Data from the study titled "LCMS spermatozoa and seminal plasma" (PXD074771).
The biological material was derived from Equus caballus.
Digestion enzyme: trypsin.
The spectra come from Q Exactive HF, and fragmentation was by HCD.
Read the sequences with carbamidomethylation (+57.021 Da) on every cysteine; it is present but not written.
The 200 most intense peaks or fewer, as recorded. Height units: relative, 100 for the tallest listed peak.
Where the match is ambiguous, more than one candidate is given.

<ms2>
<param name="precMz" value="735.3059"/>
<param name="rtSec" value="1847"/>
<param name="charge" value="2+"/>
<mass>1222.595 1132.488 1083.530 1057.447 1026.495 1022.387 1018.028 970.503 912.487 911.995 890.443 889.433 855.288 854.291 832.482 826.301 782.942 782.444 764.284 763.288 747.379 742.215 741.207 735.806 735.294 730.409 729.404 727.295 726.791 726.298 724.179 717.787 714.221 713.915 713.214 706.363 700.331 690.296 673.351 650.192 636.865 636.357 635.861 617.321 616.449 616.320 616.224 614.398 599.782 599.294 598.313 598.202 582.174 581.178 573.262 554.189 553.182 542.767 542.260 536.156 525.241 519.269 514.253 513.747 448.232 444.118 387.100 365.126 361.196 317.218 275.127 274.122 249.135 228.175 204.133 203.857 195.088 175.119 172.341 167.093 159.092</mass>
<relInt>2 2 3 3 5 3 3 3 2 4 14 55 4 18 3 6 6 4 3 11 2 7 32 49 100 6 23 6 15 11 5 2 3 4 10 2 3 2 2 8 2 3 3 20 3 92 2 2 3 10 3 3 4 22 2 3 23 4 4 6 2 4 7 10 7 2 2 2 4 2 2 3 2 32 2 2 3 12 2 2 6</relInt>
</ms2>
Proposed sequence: CEN[-17.0265]GHCIPASWR [75%]
Measured neutral mass: 1468.597 Da
Marked peaks: 175.119 is y1+; 361.196 is y2+; 448.232 is y3+; 519.269 is y4+; 616.320 is y5+; 729.404 is y6+; 889.433 is y7+; 1026.495 is y8+; 513.747 is y8++; 1083.530 is y9+; 542.260 is y9++; 387.100 is b3+; 444.118 is b4+; 581.178 is b5+; 741.207 is b6+; 854.291 is b7+; 1022.387 is b9+; 598.313 is y5-H2O+; 599.294 is y5-NH3+; 724.179 is b6-NH3+; 553.182 is a5+; 713.214 is a6+; 826.301 is a7+; 726.298 is precursor-H2O++; 726.791 is precursor-NH3++; 167.093 is int GH-CO; 195.088 is int GH; 274.122 is int CI; 159.092 is immonium W; 514.253 is y8++ iso1; 542.767 is y9++ iso1; 554.189 is a5+ iso1; 617.321 is y5+ iso1; 714.221 is a6+ iso1; 727.295 is precursor-NH3++ iso1; 730.409 is y6+ iso1; 742.215 is b6+ iso1; 855.288 is b7+ iso1; 890.443 is y7+ iso1